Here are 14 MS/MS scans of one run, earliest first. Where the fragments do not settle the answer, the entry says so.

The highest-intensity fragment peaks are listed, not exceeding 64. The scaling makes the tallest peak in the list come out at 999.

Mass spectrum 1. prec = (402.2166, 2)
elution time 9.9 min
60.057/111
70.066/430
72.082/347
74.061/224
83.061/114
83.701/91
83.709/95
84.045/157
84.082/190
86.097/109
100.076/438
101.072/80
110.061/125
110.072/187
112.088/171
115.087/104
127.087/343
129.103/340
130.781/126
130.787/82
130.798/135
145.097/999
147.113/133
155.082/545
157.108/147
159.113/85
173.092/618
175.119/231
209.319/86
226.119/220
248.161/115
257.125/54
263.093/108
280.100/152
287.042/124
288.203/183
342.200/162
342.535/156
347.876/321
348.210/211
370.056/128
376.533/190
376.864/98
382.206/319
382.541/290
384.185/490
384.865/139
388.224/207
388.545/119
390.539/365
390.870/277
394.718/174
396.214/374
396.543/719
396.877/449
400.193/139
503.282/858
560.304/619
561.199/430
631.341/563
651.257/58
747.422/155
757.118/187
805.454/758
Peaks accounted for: {"imm P": 70.07, "imm T": 74.06, "imm K-NH3": 84.08, "y1-H2O": 129.10, "a2": 145.10, "y1": 147.11, "b2-H2O": 155.08, "b2": 173.09, "b3-H2O": 226.12, "y2": 248.16, "y5": 503.28, "y6": 560.30, "y7": 631.34}
Likeliest peptide: ATAGPGTTK
Assignment confidence: firm, 99%
Close rivals: n/a

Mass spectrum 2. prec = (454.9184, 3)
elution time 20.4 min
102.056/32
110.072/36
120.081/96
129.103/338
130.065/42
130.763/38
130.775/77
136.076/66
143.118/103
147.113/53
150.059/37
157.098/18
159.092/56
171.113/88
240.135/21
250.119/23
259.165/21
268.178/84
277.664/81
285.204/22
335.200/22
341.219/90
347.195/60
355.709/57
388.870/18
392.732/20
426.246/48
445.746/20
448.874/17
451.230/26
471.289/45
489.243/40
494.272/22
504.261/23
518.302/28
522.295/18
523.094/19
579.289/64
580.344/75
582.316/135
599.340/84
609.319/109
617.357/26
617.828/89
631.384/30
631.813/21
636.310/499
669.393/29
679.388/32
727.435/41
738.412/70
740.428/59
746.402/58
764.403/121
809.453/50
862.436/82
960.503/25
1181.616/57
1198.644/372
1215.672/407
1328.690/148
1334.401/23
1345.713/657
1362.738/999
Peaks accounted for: {"imm E": 102.06, "imm F": 120.08, "imm W": 159.09, "b2-NH3": 268.18, "b2": 285.20, "b5-NH3++": 355.71, "b6++": 392.73, "y3": 451.23, "y4": 579.29, "b4-NH3": 582.32, "b4": 599.34, "y9++": 617.83, "y5": 636.31, "b5": 727.44, "y6": 764.40, "p": 1362.74}
Likeliest peptide: KRWQKGQREF
Assignment confidence: firm, 99%
Close rivals: n/a

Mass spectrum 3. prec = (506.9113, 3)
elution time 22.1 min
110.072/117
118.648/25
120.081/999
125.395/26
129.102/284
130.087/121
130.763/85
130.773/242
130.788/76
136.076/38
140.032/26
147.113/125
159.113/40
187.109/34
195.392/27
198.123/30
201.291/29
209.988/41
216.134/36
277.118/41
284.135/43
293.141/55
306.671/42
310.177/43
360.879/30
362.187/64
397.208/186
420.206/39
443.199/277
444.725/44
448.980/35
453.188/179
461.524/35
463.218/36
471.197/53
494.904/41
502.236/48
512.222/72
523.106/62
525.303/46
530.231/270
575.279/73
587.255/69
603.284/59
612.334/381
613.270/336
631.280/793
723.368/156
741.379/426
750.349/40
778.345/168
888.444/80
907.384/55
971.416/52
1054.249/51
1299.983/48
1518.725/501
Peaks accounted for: {"imm F": 120.08, "y1-H2O": 129.10, "y1-NH3": 130.09, "imm Y": 136.08, "y1": 147.11, "int SK-H2O": 198.12, "int SK": 216.13, "int FE": 277.12, "y5++": 306.67, "y2": 310.18, "y6-H2O++": 362.19, "y3": 397.21, "b4": 443.20, "y7++": 444.73, "a5": 502.24, "b5-H2O": 512.22, "y4": 525.30, "b5": 530.23, "a6": 603.28, "y5": 612.33, "b6-H2O": 613.27, "b6": 631.28, "y6-H2O": 723.37, "y6": 741.38, "a7": 750.35, "b7": 778.35, "y7": 888.44, "b8": 907.38, "p": 1518.73}
Likeliest peptide: NRGDSTFESKSYK
Assignment confidence: firm, 99%
Close rivals: n/a

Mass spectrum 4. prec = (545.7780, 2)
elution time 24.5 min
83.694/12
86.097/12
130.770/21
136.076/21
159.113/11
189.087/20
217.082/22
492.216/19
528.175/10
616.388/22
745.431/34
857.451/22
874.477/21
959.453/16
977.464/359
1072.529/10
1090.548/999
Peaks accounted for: {"imm L/I": 86.10, "a2": 189.09, "b2": 217.08, "y5": 616.39, "y6": 745.43, "y7-NH3": 857.45, "y7": 874.48, "b8": 959.45, "p": 1090.55}
Likeliest peptide: SEEERATRL
Assignment confidence: good, 90%
Close rivals: n/a

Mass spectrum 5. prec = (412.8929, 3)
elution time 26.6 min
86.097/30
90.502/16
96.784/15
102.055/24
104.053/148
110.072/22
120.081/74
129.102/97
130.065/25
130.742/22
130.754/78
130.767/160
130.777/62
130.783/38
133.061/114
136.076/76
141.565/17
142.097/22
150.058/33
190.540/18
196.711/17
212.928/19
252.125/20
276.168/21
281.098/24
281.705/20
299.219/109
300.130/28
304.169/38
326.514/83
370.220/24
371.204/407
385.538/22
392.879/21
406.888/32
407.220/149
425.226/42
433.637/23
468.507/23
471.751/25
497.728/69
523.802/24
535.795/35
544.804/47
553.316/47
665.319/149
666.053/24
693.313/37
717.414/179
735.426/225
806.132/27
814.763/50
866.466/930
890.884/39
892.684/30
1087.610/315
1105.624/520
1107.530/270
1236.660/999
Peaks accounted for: {"imm E": 102.06, "imm M": 104.05, "b2-NH3++": 120.08, "y1": 150.06, "b3": 371.20, "p-H2O+++": 406.89, "p-NH3+++": 407.22, "y3": 425.23, "b7-NH3++": 471.75, "b8-NH3++": 535.80, "y6": 866.47, "b8": 1087.61, "p": 1236.66}
Likeliest peptide: VRDERRFKM
Assignment confidence: tentative, 55%
Close rivals: another sequence or form (tentative, 45%)

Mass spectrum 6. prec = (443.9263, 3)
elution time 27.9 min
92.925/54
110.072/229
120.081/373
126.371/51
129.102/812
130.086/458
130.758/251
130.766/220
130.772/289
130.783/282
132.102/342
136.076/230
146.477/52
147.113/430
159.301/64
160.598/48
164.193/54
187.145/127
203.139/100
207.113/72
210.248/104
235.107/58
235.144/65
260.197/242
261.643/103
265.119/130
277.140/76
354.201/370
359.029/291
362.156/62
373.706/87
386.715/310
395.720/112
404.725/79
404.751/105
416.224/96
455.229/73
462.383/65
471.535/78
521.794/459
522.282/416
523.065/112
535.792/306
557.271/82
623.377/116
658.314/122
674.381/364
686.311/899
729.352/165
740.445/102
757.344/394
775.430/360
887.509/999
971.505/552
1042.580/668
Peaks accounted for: {"imm H": 110.07, "y1-H2O": 129.10, "y1-NH3": 130.09, "imm Y": 136.08, "y1": 147.11, "y2": 260.20, "b4++": 261.64, "b2-NH3": 277.14, "b6++": 354.20, "b7-H2O++": 395.72, "b7++": 404.73, "y7++": 404.75, "b4": 522.28, "b9++": 535.79, "y5": 623.38, "b8": 971.51}
Likeliest peptide: HRIDGKTYVIK
Assignment confidence: firm, 99%
Close rivals: n/a

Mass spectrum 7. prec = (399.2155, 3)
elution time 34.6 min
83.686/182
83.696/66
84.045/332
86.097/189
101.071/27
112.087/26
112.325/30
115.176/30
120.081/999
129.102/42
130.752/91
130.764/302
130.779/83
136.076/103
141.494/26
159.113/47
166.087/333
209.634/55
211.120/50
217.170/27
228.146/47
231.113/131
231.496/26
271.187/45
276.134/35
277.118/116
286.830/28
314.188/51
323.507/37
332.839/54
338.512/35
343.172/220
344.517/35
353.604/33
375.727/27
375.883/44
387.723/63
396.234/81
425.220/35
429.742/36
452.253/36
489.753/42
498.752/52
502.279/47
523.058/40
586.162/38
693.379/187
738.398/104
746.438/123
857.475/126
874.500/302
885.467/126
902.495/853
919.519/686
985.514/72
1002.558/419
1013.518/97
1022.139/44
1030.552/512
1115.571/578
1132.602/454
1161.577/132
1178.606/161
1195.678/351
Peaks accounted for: {"imm Q-NH3": 84.05, "imm Q": 101.07, "imm R-NH3": 112.09, "imm F": 120.08, "y1": 166.09, "b2-NH3": 211.12, "b2": 228.15, "y2-H2O": 276.13, "y2-NH3": 277.12, "b5++": 314.19, "b3": 343.17, "b6++": 387.72, "a7": 874.50, "b7-NH3": 885.47, "b7": 902.50, "a8": 1002.56, "b8": 1030.55}
Likeliest peptide: ARDKRFQQF
Assignment confidence: firm, 99%
Close rivals: n/a

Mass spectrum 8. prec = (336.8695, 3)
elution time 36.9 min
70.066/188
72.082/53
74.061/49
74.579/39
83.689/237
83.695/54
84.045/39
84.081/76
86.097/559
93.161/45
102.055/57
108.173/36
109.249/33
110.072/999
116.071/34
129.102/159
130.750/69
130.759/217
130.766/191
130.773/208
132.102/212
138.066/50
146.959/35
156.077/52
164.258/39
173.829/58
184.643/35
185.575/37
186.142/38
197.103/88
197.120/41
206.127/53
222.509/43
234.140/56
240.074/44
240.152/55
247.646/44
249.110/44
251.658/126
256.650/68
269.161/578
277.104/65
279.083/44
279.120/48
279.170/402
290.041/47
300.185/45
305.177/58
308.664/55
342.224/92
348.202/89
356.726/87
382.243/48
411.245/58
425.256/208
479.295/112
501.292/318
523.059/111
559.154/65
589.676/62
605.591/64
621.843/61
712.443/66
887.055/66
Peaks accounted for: {"imm P": 70.07, "imm T": 74.06, "imm K-NH3": 84.08, "imm L/I": 86.10, "imm H": 110.07, "y1": 132.10, "b2-NH3": 197.10, "b4-H2O++": 206.13, "y4++": 240.15, "b5-H2O++": 256.65, "y2": 269.16, "b6-H2O++": 305.18, "b3": 342.22, "int PLH": 348.20, "y3": 382.24, "b4-H2O": 411.25, "y4": 479.30}
Likeliest peptide: GRKSTPLHL
Assignment confidence: firm, 99%
Close rivals: n/a

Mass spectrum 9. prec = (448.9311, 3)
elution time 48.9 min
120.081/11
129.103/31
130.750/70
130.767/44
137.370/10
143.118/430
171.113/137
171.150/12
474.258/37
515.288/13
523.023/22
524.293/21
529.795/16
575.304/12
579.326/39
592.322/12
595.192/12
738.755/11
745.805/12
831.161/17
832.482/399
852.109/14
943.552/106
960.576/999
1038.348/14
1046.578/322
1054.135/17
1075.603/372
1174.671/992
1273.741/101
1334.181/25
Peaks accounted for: {"y1-H2O": 129.10, "a2": 143.12, "b2": 171.11, "y9-NH3++": 529.80, "y10-NH3++": 579.33, "y5": 592.32, "y8-NH3": 943.55, "y8": 960.58, "y9": 1075.60, "y10": 1174.67, "y11": 1273.74}
Likeliest peptide: AVVDVRIGMTRK
Assignment confidence: good, 90%
Close rivals: n/a

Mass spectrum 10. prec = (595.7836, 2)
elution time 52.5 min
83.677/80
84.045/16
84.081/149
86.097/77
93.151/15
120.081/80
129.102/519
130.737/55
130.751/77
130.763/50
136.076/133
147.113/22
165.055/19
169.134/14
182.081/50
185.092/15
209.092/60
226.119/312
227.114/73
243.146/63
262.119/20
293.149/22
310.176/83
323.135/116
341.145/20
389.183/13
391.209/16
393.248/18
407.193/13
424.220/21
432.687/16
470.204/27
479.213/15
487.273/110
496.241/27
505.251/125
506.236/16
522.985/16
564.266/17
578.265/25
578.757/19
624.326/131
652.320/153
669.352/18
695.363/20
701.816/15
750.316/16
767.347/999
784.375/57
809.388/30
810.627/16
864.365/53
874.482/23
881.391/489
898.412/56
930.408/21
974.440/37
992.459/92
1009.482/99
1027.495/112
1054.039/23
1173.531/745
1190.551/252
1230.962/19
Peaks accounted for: {"imm K-NH3": 84.08, "imm F": 120.08, "imm Y": 136.08, "y1": 182.08, "b2-NH3": 227.11, "int NK": 243.15, "int FN": 262.12, "y2-NH3": 293.15, "y2": 310.18, "b3": 391.21, "y3-NH3": 407.19, "y3": 424.22, "b7-NH3++": 432.69, "b8-H2O++": 496.24, "b4": 505.25, "a5": 624.33, "b5": 652.32, "b6-NH3": 750.32, "b6": 767.35, "b7-NH3": 864.37, "b7": 881.39, "b8-NH3": 992.46, "b8": 1009.48, "p": 1190.55}
Likeliest peptide: SRFNFDNKY
Assignment confidence: firm, 99%
Close rivals: n/a

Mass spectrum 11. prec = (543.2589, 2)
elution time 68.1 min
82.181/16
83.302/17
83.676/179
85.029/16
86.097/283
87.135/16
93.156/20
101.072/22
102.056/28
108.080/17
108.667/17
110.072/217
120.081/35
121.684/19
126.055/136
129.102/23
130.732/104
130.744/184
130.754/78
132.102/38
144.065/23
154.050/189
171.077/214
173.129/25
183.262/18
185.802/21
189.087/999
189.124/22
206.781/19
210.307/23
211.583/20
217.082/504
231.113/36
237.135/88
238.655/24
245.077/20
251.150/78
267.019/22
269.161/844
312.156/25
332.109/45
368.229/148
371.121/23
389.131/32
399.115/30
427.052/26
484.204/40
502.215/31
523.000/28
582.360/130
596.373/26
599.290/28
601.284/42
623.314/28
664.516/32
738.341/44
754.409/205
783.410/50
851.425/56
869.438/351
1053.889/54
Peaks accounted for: {"imm L/I": 86.10, "imm E": 102.06, "imm H": 110.07, "y1": 132.10, "a2": 189.09, "b2": 217.08, "int VH": 237.14, "int ED": 245.08, "y2-H2O": 251.15, "y2": 269.16, "b3": 332.11, "y3": 368.23, "b4-H2O": 371.12, "b4": 389.13, "y5": 582.36, "y7": 754.41, "y8-H2O": 851.43, "y8": 869.44}
Likeliest peptide: SEDGDTLVHL
Assignment confidence: firm, 99%
Close rivals: n/a

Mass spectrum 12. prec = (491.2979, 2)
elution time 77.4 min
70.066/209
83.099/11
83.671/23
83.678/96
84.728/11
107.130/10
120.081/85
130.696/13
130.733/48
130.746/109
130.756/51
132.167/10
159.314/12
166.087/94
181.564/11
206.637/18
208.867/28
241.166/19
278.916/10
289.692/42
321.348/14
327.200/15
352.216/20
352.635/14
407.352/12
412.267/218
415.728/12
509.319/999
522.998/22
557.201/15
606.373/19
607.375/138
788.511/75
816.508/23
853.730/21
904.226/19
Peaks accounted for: {"imm P": 70.07, "imm F": 120.08, "y1": 166.09, "b4++": 206.64, "b7++": 352.22, "b4": 412.27, "b5": 509.32, "b6": 606.37, "a8": 788.51, "b8": 816.51}
Likeliest peptide: IRAAPPPLF
Assignment confidence: firm, 99%
Close rivals: n/a

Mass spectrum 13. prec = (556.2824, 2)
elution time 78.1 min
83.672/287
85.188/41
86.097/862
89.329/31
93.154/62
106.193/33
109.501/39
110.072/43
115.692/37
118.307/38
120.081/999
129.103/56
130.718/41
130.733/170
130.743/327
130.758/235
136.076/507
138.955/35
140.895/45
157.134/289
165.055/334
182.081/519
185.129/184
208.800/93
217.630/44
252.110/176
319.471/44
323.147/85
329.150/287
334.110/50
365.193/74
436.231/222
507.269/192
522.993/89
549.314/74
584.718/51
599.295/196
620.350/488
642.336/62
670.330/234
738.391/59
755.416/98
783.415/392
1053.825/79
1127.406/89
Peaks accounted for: {"imm L/I": 86.10, "imm H": 110.07, "imm F": 120.08, "imm Y": 136.08, "a2": 157.13, "y1": 182.08, "b2": 185.13, "int NH": 252.11, "int NHA": 323.15, "y2": 329.15, "int INH": 365.19, "int AINH": 436.23, "b5": 549.31, "b6": 620.35, "a7": 755.42, "b7": 783.42}
Likeliest peptide: LAINHAYFY
Assignment confidence: firm, 99%
Close rivals: n/a

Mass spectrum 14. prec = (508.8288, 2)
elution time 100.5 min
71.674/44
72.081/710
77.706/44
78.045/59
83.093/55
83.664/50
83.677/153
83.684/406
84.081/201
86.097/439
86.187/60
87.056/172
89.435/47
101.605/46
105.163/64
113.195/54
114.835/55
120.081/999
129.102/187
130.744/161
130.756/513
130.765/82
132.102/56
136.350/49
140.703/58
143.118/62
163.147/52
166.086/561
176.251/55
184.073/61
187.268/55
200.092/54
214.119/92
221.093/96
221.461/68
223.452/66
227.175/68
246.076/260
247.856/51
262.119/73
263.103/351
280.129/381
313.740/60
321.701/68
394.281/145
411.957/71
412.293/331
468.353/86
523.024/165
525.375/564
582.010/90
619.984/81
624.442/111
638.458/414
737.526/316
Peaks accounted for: {"imm V": 72.08, "imm K-NH3": 84.08, "imm L/I": 86.10, "imm N": 87.06, "imm F": 120.08, "a2": 143.12, "y1": 166.09, "int VN": 214.12, "int LI": 227.18, "y2-H2O": 262.12, "y2-NH3": 263.10, "y2": 280.13, "b4-H2O": 394.28, "b4": 412.29, "int KLIL": 468.35, "b5": 525.38, "b6": 638.46, "b7": 737.53}
Likeliest peptide: VAKLILVNF
Assignment confidence: firm, 99%
Close rivals: n/a

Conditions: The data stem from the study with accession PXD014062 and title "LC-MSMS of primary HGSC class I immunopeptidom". Sample species: Homo sapiens. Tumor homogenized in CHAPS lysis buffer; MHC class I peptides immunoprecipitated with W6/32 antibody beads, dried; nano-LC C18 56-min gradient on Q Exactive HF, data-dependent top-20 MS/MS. The peptides were analyzed without enzymatic digestion. Mass spectrometer used: Q Exactive HF.